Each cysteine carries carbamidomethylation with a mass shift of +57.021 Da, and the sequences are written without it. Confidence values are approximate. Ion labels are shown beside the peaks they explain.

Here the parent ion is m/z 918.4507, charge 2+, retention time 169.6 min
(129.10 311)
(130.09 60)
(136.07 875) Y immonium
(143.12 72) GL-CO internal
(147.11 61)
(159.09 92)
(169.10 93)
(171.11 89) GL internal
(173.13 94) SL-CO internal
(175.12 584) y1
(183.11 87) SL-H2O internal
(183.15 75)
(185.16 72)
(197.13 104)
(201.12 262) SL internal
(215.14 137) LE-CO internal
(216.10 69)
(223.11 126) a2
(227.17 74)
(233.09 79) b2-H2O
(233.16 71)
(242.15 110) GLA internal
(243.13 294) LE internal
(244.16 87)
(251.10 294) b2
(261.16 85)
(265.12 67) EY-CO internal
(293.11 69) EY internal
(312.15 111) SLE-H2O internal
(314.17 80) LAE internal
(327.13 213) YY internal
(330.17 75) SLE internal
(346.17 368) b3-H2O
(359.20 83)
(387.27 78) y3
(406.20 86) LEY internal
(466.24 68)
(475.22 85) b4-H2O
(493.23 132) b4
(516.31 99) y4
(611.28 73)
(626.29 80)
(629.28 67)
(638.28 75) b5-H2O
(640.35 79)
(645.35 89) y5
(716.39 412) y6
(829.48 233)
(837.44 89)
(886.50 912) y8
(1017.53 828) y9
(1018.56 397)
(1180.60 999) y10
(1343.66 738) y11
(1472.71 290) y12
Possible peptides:
1. YSLEYYMGLAEELVR: firm
Modified residues: none
Monoisotopic mass: 1834.8811 Da
Error: +3.1 ppm
Backbone bonds with an ion: 11 of 14
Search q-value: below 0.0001
Residues whose order the peaks leave open: Y1-S2, G8-L9, L13-V14

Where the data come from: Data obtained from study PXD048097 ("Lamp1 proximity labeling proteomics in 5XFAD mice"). The analysed material came from Mus musculus. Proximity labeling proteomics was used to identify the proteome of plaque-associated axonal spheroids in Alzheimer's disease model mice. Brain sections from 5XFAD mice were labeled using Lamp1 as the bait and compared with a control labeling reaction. Experimental condition: treatment: proximity labeling with Lamp1 bait. The protein sample was treated with trypsin for digestion. Recorded with HCD fragmentation (instrument: Q Exactive).